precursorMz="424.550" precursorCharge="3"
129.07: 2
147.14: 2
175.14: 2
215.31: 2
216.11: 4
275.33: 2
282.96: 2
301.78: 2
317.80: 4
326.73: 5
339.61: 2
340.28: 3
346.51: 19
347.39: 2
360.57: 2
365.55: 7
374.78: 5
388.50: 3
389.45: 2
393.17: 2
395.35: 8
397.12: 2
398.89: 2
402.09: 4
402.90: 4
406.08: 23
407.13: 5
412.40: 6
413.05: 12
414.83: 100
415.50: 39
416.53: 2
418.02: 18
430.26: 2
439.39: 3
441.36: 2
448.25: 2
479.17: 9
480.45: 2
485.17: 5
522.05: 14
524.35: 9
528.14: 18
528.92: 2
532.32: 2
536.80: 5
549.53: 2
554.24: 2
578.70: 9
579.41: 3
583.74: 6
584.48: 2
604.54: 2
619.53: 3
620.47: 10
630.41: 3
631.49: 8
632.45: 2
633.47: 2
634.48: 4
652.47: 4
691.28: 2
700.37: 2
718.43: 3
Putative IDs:
1) TKAFTAQEGYR (prob. 0.99)
Molecular formula: C56H86N16O18
Explained intensity: 15%
Neutral mass: 1270.628 Da
Residues whose order the peaks leave open: T1-K2, A3-F4, T5-A6, G9-R11
Matched peaks: 522.05: y9^2+; 413.05: y7^2+; 620.47: b6; 524.35: y4; 395.35: y3; 326.73: y5^2+; 652.47: y5; 439.39: b8^2+

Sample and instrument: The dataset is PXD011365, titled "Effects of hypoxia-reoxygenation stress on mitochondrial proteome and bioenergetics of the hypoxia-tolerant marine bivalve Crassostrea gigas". In terms of species, the sample is from Magallana gigas. Gill mitochondria isolated; total proteins separated by 1D PAGE and in-gel trypsin digested (LTQ Orbitrap Classic), or phosphoproteins enriched with Pro-Q Diamond, short 1D PAGE cleanup, in-gel digestion, StageTips; C18 nanoLC, data-dependent CID MS/MS on LTQ Orbitrap Velos. The sample: material: gill mitochondria. The protease used was trypsin. Peptide fragmentation: CID. MS2 resolution: low (0.5 m/z tolerance).